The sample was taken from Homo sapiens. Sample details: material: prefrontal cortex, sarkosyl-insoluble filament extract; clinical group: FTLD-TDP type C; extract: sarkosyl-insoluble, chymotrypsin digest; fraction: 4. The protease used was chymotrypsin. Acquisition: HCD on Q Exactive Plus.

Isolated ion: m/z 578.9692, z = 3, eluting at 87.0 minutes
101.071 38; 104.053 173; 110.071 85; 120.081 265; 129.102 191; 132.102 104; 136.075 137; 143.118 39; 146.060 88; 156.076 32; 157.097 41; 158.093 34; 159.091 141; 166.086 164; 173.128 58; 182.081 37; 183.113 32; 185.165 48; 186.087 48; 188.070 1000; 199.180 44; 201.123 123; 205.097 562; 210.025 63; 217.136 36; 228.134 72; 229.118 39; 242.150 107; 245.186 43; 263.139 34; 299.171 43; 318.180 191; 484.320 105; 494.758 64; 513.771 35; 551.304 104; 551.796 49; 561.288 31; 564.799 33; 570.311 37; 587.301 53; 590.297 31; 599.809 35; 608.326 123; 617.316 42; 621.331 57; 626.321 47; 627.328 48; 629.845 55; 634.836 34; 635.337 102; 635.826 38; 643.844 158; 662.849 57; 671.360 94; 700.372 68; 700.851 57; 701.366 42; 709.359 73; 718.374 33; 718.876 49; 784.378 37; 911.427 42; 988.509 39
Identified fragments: 104.053 (immonium M), 158.093 (b3++), 159.091 (immonium W), 205.097 (y1), 299.171 (internal INA), 318.180 (y2), 494.758 (b10++), 551.304 (b11++), 599.809 (b12-NH3++), 608.326 (b12++), 634.836 (b13-H2O++), 635.337 (b13-NH3++), 643.844 (b13++), 700.851 (b14-NH3++), 701.366 (b7), 709.359 (b14++), 988.509 (b10)
Top candidate: GRTSNGKSTVINAMLW (confidence 99%)
PTMs: none | Calculated monoisotopic mass: 1733.8883 Da | Share of listed intensity explained: 33% | Bond coverage: 8 of 15 | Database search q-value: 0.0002 | Observed mass: 1733.886 Da | Order not fixed by the main ion series: G1-T3, S4-K7, S8-V10